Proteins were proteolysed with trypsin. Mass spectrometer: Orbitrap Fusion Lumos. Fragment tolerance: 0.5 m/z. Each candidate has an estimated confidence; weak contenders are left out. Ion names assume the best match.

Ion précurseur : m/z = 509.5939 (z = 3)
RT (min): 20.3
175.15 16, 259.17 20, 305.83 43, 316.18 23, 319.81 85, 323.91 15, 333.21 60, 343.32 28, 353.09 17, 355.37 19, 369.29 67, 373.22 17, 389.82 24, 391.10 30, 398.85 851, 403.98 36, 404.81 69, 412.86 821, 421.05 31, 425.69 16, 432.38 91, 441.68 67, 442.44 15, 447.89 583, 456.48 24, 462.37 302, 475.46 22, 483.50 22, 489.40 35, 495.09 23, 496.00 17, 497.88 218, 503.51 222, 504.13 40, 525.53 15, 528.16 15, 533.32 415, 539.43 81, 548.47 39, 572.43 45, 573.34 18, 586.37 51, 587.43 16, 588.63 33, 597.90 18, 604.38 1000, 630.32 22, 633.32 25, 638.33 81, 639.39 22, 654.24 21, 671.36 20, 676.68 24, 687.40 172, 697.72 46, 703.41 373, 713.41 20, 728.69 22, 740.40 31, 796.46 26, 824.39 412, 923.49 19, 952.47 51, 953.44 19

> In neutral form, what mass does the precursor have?
That works out to 1525.760 Da: (m/z − 1.00728) × 3.

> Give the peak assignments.
333.21  y(3)
432.38  y(4)
533.32  y(5)
604.38  y(6)
703.41  y(7)
447.89  y(13)+++
630.32  b(6)
687.40  b(7)
824.39  b(8)
412.86  b(8)++
923.49  b(9)
462.37  b(9)++
497.88  b(10)++
548.47  b(11)++
586.37  y(6)-H2O
539.43  b(11)-H2O++
398.85  b(12)+++ or y(12)-H2O+++
503.51  prec-H2O+++
587.43  y(6)-H2O M+1

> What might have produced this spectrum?
ADERGTGHVATVTGR
Probability: 0.99
Runners-up: nothing close

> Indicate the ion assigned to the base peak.
m/z 604.38, ion y(6), the last 6 residues (ATVTGR), charge 1+.

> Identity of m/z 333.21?
Ion y(3) is the peak at m/z 333.21: the last 3 residues (TGR), charge 1+.

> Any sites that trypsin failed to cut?
1, on the C-terminal side of R4.

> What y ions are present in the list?
y3, y4, y5, y6, y7 and y13.